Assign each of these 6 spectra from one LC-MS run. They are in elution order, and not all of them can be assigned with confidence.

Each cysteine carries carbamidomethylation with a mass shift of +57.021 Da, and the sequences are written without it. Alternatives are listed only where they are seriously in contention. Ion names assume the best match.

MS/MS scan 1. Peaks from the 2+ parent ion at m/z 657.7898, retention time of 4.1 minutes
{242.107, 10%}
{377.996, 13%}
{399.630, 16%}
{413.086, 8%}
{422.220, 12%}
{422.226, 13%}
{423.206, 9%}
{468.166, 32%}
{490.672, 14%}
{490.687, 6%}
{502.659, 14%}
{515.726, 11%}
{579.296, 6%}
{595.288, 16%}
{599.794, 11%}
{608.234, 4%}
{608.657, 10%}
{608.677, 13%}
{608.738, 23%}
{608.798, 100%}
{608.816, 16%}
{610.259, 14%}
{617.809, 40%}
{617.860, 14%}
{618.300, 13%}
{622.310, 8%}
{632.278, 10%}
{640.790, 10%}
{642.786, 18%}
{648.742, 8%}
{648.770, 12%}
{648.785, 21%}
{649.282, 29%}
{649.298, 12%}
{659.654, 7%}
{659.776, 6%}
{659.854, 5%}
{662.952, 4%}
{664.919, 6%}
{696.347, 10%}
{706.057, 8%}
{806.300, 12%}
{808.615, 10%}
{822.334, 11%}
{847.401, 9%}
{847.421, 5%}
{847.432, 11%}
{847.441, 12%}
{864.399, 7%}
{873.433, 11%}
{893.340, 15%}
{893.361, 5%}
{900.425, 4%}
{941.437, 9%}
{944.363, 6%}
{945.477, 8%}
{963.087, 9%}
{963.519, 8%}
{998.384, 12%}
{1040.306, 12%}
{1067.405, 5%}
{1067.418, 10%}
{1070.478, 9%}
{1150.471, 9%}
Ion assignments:
  422.23 y4
  468.17 b4
  490.69 b9 2+
  595.29 b6-H3PO4
  608.80 precursor-H3PO4 2+
  622.31 y6
  648.79 precursor-H2O 2+
  649.28 precursor-NH3 2+
  822.33 b7
  847.42 y8
  893.36 b8
  1067.42 b10
  1070.48 b11-H3PO4
  1150.47 b11-H2O
Candidates, best first: {"SGRS[Phospho]PQEASSTK": 0.80, "S[Phospho]GRSPQEASSTK": 0.20}
The doubt is over which residue is modified.
Protein's organism: Homo sapiens

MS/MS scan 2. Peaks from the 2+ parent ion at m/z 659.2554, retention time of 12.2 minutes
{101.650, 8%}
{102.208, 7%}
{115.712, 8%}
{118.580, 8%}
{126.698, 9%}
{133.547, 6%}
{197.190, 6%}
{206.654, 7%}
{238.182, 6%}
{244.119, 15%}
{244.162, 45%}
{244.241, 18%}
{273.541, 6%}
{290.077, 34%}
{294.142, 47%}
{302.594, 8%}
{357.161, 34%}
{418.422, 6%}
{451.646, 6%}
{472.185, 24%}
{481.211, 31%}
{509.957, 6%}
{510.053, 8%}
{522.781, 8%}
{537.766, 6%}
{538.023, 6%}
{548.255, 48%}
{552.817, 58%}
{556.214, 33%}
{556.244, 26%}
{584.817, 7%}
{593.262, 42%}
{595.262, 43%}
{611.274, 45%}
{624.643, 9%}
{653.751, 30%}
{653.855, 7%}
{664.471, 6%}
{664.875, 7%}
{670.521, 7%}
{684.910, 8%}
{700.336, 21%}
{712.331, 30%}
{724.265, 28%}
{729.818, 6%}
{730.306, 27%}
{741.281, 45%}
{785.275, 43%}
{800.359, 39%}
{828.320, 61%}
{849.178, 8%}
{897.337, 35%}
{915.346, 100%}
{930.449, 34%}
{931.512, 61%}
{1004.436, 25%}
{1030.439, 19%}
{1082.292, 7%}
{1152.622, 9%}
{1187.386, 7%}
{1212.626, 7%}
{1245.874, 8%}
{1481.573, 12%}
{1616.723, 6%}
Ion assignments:
  244.16 y2
  290.08 b2
  472.19 b4-H2O
  724.27 y6-NH3
  741.28 y6
  828.32 y7
  897.34 y8-H2O
  915.35 y8
  930.45 y9-H3PO4
Candidates, best first: {"ECISSQSS[Phospho]DPK": 0.60, "ECISSQS[Phospho]SDPK": 0.35}
The doubt is over which residue is modified.
Protein's organism: Homo sapiens

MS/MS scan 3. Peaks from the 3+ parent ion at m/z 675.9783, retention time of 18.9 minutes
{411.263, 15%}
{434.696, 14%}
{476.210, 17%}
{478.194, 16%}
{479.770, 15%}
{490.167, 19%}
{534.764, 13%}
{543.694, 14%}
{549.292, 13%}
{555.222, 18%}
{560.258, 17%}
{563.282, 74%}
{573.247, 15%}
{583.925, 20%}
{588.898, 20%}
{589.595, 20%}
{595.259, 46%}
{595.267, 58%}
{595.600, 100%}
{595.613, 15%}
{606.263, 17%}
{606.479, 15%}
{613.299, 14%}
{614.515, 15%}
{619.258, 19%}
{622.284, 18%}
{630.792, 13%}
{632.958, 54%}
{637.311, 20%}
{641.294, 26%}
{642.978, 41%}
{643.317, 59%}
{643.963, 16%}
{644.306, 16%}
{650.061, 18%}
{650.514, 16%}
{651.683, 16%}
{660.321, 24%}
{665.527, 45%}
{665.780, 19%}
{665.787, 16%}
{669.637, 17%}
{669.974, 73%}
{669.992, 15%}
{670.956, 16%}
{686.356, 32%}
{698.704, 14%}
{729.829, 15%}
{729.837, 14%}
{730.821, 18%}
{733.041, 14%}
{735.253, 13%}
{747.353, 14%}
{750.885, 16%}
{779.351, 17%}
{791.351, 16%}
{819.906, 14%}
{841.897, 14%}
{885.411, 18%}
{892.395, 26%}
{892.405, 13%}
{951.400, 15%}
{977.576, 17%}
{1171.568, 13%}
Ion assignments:
  595.27 y16 3+
  595.60 y16 3+ isotope
  622.28 y11 2+
  632.96 y17 3+
  643.32 precursor-H3PO4 3+
  669.97 precursor-H2O 3+
  686.36 y7
  779.35 y14 2+
  791.35 b14 2+
  892.40 y16 2+
Candidates, best first: {"ELPEAQDRHPS[Phospho]PSGVGNR": 0.90}
Mass error: +3.2 ppm; Explained intensity: 31%; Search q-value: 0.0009; Protein's organism: Homo sapiens

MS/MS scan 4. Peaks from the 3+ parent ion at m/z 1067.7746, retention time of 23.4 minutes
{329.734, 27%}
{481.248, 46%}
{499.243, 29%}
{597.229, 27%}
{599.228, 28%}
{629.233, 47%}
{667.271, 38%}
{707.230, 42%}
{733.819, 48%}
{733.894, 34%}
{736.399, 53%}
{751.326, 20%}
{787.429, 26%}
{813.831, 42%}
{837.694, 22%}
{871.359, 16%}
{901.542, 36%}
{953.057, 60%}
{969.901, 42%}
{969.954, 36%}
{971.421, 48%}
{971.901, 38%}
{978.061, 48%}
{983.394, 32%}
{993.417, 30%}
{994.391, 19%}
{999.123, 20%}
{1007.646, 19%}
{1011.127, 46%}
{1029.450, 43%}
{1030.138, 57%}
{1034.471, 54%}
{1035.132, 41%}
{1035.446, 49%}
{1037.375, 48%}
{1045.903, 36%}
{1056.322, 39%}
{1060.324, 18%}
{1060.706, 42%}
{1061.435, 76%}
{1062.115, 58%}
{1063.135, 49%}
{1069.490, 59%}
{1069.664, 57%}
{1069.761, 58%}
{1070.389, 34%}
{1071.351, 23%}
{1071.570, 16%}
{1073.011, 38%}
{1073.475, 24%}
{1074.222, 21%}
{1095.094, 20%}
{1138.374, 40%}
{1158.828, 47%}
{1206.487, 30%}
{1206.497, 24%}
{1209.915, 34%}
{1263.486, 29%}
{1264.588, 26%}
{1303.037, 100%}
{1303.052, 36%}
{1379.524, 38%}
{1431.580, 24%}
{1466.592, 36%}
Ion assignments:
  499.24 b6-H3PO4
  597.23 b6
  629.23 y5
  733.82 y12 2+
  813.83 y13 2+
  969.90 y16 2+
  983.39 y8
  1035.13 precursor-H3PO4 3+
  1062.12 precursor-NH3 3+
  1263.49 b12
  1303.04 y22 2+
Candidates, best first: {"SLAASS[Phospho]PPPCSQPSQCPEEKPQESS[Phospho]PMK": 0.25, "S[Phospho]LAASSPPPCSQPSQCPEEKPQESS[Phospho]PMK": 0.15, "SLAASS[Phospho]PPPCSQPSQCPEEKPQES[Phospho]SPMK": 0.05, "SLAAS[Phospho]SPPPCSQPSQCPEEKPQESS[Phospho]PMK": 0.05, "none of these": 0.50}
The doubt is over which residue is modified.

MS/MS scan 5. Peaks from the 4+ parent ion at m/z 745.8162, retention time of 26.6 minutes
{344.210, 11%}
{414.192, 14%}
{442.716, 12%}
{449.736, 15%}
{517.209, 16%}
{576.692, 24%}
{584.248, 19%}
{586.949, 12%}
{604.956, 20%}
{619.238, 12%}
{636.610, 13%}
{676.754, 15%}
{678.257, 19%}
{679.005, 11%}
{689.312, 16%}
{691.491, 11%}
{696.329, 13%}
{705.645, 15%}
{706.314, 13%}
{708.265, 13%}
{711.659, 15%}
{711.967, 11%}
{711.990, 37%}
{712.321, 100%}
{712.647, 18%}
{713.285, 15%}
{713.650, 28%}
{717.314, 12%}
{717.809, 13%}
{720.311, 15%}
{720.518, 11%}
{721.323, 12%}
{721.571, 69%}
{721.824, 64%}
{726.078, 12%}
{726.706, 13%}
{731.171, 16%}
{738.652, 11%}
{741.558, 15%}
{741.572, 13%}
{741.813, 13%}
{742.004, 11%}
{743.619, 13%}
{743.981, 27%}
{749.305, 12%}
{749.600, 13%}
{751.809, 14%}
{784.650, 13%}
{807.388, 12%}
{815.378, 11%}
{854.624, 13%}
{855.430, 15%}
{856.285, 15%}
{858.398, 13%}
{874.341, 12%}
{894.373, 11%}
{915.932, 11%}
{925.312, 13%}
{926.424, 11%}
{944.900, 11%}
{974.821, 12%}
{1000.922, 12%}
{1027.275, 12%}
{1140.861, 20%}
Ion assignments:
  576.69 b10 2+
  584.25 b11-H3PO4 2+
  676.75 b12 2+
  696.33 y19 3+
  721.32 precursor-H3PO4 4+
  741.56 precursor-NH3 4+
  741.81 precursor-NH3 4+ isotope
  742.00 y20 3+
  858.40 y16 2+
Candidates, best first: {"DGSS[Phospho]KSDHEELSGSSTNLADHNPSSWR": 0.20, "DGSSKS[Phospho]DHEELSGSSTNLADHNPSSWR": 0.20, "DGS[Phospho]SKSDHEELSGSSTNLADHNPSSWR": 0.15, "none of these": 0.45}
The doubt is over which residue is modified.

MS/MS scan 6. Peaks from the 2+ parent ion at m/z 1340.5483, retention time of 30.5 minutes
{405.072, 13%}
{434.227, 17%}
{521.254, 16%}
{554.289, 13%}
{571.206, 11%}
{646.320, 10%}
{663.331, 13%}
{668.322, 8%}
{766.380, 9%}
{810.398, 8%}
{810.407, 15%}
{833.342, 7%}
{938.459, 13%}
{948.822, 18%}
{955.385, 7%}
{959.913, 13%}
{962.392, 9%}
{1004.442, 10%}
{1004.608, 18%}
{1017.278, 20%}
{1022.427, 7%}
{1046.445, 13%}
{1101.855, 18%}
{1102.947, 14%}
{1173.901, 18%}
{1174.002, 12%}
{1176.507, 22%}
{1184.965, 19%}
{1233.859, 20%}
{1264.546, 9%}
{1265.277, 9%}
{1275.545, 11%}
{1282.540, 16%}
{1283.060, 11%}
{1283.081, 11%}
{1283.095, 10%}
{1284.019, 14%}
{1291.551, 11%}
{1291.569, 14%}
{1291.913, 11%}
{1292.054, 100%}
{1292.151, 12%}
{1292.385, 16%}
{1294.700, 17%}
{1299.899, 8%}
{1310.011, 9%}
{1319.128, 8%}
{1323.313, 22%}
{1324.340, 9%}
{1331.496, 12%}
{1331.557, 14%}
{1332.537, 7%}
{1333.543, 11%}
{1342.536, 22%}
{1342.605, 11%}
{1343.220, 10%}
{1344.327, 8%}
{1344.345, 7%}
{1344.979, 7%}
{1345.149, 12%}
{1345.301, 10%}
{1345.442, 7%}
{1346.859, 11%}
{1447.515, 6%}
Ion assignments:
  434.23 y4
  571.21 b5-NH3
  663.33 y6
  810.40 y7
  938.46 y8
  1102.95 y19-NH3 2+
  1291.55 precursor-H3PO4 2+
  1331.56 precursor-H2O 2+
Candidates, best first: {"NQSEEQSEASS[Phospho]EQLDQFTQSAEK": 0.25, "NQSEEQSEAS[Phospho]SEQLDQFTQSAEK": 0.20, "NQSEEQS[Phospho]EASSEQLDQFTQSAEK": 0.10, "none of these": 0.45}
The doubt is over which residue is modified.

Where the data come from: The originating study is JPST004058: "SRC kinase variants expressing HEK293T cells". The sample was sourced from Homo sapiens. Peptides were produced with trypsin as the protease.